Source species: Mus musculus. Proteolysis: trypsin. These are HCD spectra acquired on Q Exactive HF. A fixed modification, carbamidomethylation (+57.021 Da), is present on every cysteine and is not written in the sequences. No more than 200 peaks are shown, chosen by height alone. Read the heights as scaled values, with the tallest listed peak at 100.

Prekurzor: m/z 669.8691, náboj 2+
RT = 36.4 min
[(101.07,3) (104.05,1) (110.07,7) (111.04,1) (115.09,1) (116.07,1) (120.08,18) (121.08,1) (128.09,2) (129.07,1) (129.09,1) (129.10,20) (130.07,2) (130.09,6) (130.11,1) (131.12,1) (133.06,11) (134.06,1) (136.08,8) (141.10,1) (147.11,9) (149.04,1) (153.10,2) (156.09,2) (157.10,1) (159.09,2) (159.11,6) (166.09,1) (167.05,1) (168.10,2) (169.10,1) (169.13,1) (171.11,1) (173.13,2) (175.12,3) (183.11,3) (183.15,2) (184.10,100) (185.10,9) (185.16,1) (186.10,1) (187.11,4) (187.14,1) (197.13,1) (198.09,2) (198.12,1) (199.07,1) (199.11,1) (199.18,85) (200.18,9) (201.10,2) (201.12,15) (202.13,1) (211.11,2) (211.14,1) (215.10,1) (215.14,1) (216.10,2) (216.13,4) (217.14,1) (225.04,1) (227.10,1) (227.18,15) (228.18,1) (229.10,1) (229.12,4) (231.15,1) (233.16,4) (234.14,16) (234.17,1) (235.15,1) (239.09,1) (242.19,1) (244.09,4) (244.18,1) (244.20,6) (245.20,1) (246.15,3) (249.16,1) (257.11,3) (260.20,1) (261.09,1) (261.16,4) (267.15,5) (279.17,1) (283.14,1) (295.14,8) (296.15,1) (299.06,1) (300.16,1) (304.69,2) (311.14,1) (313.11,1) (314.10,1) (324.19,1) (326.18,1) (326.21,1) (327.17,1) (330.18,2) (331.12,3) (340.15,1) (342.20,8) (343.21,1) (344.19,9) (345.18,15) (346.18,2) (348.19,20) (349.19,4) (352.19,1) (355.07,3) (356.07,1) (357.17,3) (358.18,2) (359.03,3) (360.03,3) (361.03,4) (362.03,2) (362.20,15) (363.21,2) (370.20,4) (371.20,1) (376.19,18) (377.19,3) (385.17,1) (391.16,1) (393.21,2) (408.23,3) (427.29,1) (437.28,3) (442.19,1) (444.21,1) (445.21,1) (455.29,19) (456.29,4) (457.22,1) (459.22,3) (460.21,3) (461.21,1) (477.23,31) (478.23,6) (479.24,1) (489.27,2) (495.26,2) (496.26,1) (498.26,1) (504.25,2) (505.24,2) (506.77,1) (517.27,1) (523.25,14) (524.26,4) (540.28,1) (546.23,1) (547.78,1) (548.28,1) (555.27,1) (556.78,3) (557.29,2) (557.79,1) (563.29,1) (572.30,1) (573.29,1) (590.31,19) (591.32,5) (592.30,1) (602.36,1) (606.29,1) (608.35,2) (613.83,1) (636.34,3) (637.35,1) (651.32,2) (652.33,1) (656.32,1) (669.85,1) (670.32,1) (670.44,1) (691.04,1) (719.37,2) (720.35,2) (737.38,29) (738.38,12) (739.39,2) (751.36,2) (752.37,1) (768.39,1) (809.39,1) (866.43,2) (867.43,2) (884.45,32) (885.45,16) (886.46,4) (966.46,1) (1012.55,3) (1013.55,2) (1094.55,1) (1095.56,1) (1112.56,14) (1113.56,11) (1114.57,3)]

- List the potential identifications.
  LIK(+100.02)FFIDQSK
How sure: 0.99

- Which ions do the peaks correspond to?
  [(101.07, "immonium Q"), (120.08, "immonium F"), (121.08, "immonium F iso1"), (129.10, "y1-H2O"), (130.09, "y1-NH3"), (130.11, "y1-H2O iso1"), (147.11, "y1"), (198.09, "internal QS-H2O"), (199.18, "a2"), (200.18, "a2 iso1"), (216.10, "internal QS"), (216.13, "y2-H2O"), (217.14, "y2-H2O iso1"), (227.18, "b2"), (228.18, "b2 iso1"), (233.16, "internal FI-CO"), (234.14, "y2"), (234.17, "internal FI-CO iso1"), (235.15, "y2 iso1"), (244.09, "internal DQ"), (261.16, "internal FI"), (267.15, "internal FF-CO"), (295.14, "internal FF"), (296.15, "internal FF iso1"), (313.11, "internal DQS-H2O"), (331.12, "internal DQS"), (342.20, "internal IK(+100.02)"), (343.21, "internal IK(+100.02) iso1"), (344.19, "y3-H2O"), (345.18, "y3-NH3"), (346.18, "y3-NH3 iso1"), (348.19, "internal K(+100.02)F-CO"), (349.19, "internal K(+100.02)F-CO iso1"), (357.17, "internal IDQ"), (362.20, "y3"), (363.21, "y3 iso1"), (376.19, "internal K(+100.02)F"), (377.19, "internal K(+100.02)F iso1"), (408.23, "internal FFI"), (427.29, "a3"), (437.28, "b3-H2O"), (444.21, "internal IDQS"), (455.29, "b3"), (456.29, "b3 iso1"), (459.22, "y4-H2O"), (460.21, "y4-NH3"), (461.21, "y4-NH3 iso1"), (477.23, "y4"), (478.23, "y4 iso1"), (479.24, "y4 iso2"), (489.27, "b7++"), (504.25, "internal FIDQ"), (523.25, "internal K(+100.02)FF"), (524.26, "internal K(+100.02)FF iso1"), (547.78, "y8-H2O++"), (548.28, "y8-H2O++ iso1"), (556.78, "y8++"), (572.30, "y5-H2O"), (573.29, "y5-NH3"), (590.31, "y5"), (591.32, "y5 iso1"), (602.36, "b4"), (636.34, "internal IK(+100.02)FF"), (637.35, "internal IK(+100.02)FF iso1"), (719.37, "y6-H2O"), (720.35, "y6-NH3"), (737.38, "y6"), (738.38, "y6 iso1"), (739.39, "y6 iso2"), (867.43, "y7-NH3"), (884.45, "y7"), (885.45, "y7 iso1"), (886.46, "y7 iso2"), (1094.55, "y8-H2O"), (1095.56, "y8-H2O iso1"), (1112.56, "y8"), (1113.56, "y8 iso1"), (1114.57, "y8 iso2")]

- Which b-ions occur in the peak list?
  b2, b3, b4 and b7.